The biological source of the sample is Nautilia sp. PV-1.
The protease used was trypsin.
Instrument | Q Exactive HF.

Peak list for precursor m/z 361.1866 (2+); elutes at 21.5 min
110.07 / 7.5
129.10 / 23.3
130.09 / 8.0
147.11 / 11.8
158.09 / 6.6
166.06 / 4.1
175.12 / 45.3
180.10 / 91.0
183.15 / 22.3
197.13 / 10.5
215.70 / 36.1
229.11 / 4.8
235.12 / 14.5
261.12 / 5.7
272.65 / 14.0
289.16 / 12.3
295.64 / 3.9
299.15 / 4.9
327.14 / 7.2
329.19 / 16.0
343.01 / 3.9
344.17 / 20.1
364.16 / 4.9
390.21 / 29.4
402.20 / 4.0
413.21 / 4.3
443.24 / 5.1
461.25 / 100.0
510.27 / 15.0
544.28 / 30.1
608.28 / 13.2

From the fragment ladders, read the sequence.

Since the precursor at m/z 361.1866 has charge 2+, its neutral mass is 720.359 Da.

y series, C-terminal residue first, counted from water plus a proton (19.018):
y1 175.12: +156.10 = R
y 289.16: +114.04 = possibly N, or G + G
y 390.21: +101.05 = T
y 461.25: +71.04 = A
y 608.28: +147.03 = M(+15.99)
The last y ion falls 113.09 short of MH+, which corresponds to L/I

So far the sequence reads LM(+15.99)AT(114.04 Da)R, with masses in place of the unread parts. I and L are not distinguished.

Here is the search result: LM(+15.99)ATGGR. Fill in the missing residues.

Gap 114.04 -> GG (114.043)
Calculated mass 720.359 Da; observed 720.359 Da.

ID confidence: 0.99
Assignments:
ion	m/z
y1-NH3	158.09
y1	175.12
b2-CH4SO	197.13
b2	261.12
y3	289.16
y6-H2O 2+	295.64
parent-CH4SO 2+	329.19
y4	390.21
y5-H2O	443.24
y5	461.25
y6-CH4SO	544.28
y6	608.28